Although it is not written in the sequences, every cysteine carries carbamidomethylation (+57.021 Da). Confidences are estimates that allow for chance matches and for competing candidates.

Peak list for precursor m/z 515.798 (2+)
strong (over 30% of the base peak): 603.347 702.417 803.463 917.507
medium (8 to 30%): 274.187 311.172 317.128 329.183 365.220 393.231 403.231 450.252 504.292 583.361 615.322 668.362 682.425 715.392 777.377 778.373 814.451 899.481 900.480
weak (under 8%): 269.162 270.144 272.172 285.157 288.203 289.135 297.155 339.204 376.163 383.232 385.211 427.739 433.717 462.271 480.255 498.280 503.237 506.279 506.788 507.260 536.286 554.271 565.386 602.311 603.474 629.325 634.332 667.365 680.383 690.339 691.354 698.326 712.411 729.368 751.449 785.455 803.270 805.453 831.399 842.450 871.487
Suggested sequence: INTVSLEVR
How sure: firm, 99%
PTMs: none; Formula: C44H79N13O15; Calculated mass: 1029.5819 Da; Cleavages seen: 6 of 8; Source protein: Aminoglycoside phosphotransferase domain-containing protein (MXAN_5235, Q1D1T6); Protein positions: 24-32; Protein's organism: Myxococcus xanthus; Measured neutral mass: 1029.581 Da; Stretches of unproven order: S5-L6, V8-R9
Fragment ions: 274.187 y2 | 311.172 b3-H2O | 329.183 b3 | 393.231 y7-H2O²⁺ | 403.231 y3 | 450.252 y8-H2O²⁺ | 506.788 precursor-H2O²⁺ | 603.347 y5 | 702.417 y6 | 785.455 y7-H2O | 803.463 y7 | 900.480 y8-NH3 | 917.507 y8

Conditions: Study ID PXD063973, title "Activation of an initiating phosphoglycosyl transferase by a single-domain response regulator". The sample material stems from Myxococcus xanthus DK 1622. Sample details: strain: DK1622 background; material: cells. Digestion: trypsin. Instrument: Orbitrap Exploris 480; fragmentation: HCD.